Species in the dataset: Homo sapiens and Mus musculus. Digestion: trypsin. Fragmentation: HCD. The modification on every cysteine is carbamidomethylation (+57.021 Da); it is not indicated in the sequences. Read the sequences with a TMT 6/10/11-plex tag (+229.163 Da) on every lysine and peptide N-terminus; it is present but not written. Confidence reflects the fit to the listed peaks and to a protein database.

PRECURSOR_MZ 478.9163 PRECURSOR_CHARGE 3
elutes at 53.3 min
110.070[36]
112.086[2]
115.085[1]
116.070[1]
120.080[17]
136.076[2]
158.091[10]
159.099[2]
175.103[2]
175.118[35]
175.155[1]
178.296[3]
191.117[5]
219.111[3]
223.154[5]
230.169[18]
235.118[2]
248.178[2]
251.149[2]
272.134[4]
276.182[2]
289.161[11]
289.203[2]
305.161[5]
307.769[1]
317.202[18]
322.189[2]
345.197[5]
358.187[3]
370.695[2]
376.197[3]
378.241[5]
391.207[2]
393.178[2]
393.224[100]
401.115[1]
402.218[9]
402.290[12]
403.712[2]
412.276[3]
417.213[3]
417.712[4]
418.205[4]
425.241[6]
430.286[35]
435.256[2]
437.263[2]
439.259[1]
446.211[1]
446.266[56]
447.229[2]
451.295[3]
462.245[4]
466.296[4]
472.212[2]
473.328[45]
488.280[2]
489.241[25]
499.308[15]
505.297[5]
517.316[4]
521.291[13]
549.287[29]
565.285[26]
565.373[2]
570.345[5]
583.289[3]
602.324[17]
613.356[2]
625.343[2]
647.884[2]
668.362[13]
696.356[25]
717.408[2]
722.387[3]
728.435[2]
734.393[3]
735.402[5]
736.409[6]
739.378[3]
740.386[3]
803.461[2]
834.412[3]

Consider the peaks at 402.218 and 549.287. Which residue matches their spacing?
Measured gap 147.069 versus residue mass 147.068: a match to phenylalanine (F).

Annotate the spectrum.
175.12  y1
289.16  y2
418.21  y3
489.24  y4
602.32  y5
739.38  y6
345.20  b1
402.22  b2
549.29  b3
696.36  b4
417.21  b5^2+
158.09  y1-NH3
272.13  y2-NH3
472.21  y4-NH3
317.20  a1
521.29  a3
668.36  a4
322.19  internal HIA
110.07  H immonium
112.09  R-NH3 immonium
120.08  F immonium
230.17  intact tag

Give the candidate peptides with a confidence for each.
1. DGFFHIAENR, probability 99%

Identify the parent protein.
Guanine nucleotide exchange factor VAV3 (VAV3, Q9UKW4, Homo sapiens), residues 725 to 734 (not unique: other genes encoding it, 1).

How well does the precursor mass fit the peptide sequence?
+1.1 ppm, based on a calculated m/z of 478.9158.